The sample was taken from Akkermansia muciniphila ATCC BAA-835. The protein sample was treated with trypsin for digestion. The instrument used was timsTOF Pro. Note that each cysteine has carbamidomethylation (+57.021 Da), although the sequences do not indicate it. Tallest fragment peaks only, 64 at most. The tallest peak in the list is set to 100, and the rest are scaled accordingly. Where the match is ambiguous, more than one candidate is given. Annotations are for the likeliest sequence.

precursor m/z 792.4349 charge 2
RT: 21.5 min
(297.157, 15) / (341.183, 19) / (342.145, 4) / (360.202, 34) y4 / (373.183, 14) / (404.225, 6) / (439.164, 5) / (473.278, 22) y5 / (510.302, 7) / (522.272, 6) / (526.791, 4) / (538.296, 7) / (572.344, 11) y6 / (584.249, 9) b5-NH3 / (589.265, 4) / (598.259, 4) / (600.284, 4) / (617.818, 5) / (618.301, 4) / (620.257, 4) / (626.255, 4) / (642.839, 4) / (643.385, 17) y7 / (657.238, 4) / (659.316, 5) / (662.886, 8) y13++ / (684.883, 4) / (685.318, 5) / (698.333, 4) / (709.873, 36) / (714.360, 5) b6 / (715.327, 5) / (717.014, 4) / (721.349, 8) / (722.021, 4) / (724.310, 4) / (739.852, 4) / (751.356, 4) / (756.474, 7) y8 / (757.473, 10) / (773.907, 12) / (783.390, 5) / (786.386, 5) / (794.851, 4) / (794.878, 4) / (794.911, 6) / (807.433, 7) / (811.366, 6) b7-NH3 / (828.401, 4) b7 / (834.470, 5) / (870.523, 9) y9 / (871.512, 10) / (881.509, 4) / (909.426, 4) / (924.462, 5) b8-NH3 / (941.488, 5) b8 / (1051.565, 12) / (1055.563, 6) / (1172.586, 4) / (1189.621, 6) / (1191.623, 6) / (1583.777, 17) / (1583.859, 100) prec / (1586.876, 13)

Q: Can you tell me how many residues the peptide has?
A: Peptide length = 15 residues.

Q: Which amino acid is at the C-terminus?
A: R = arginine.

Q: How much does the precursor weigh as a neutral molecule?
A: Evaluating 2 × (m/z − 1.00728) gives 1582.855 Da.

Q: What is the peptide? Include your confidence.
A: MQLNNLNIAVLGAGR
ID confidence: 99%
Lower-ranked matches: -

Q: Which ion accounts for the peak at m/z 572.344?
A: The signal at m/z 572.344 corresponds to y6, namely the last 6 residues (VLGAGR), charge 1+.